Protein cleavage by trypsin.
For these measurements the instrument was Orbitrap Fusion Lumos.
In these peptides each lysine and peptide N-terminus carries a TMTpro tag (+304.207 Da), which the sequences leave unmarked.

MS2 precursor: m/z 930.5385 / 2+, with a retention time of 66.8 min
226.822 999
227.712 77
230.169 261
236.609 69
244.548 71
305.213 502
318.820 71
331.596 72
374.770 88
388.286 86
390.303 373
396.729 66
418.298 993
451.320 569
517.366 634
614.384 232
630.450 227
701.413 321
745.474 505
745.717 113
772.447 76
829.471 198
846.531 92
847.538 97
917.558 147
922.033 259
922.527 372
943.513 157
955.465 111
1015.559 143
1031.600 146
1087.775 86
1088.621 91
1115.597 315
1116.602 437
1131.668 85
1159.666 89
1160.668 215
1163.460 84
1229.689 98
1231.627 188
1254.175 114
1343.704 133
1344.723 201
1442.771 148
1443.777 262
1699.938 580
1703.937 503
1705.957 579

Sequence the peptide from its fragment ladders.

The precursor, m/z 930.5385 with charge state 2+, has neutral mass 1859.062 Da.

Starting from water plus a proton (19.018), the y series reads from the C-terminus:
y1 451.320: +432.302 = K(+304.21)
y2 614.384: +163.064 = Y
y3 701.413: +87.029 = S
y4 772.447: +71.034 = A
y5 829.471: +57.024 = G
y6 943.513: +114.042 = N
y8 1115.597: +172.084 = tentatively A + T, order unknown
y10 1343.704: +228.107 = tentatively D + L/I, or E + V, or M + P, order unknown
y11 1442.771: +99.067 = V
From the last y ion up to MH+: 417.30 = L/I with the terminal +304.21

Beginning at a proton (1.007), read the b ions from the N-terminus:
b1 418.298: +417.291 = L/I with the terminal +304.21
b2 517.366: +99.068 = V
b3 630.450: +113.084 = L/I
b4 745.474: +115.024 = D
b5 846.531: +101.057 = T
b6 917.558: +71.027 = A
b7 1031.600: +114.042 = N
b8 1088.621: +57.021 = G
b9 1159.666: +71.045 = A
MH+ - H2O - last b ion: 682.39 = a gap of unknown composition

Match: IVLDTANGASYK, calculated mass 1859.065 Da. The steps do not tell L from I, so the letters chosen there are not shown by the ladders.

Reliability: 99%
Marked peaks: 305.21 tag ion | 390.30 a1 | 418.30 b1 | 451.32 y1 | 517.37 b2 | 614.38 y2 | 630.45 b3 | 701.41 y3 | 745.47 b4 | 772.45 y4 | 829.47 y5 | 846.53 b5 | 847.54 b5 13C | 917.56 b6 | 943.51 y6 | 1031.60 b7 | 1088.62 b8 | 1115.60 y8 | 1116.60 y8 13C | 1131.67 a9 | 1159.67 b9 | 1343.70 y10 | 1442.77 y11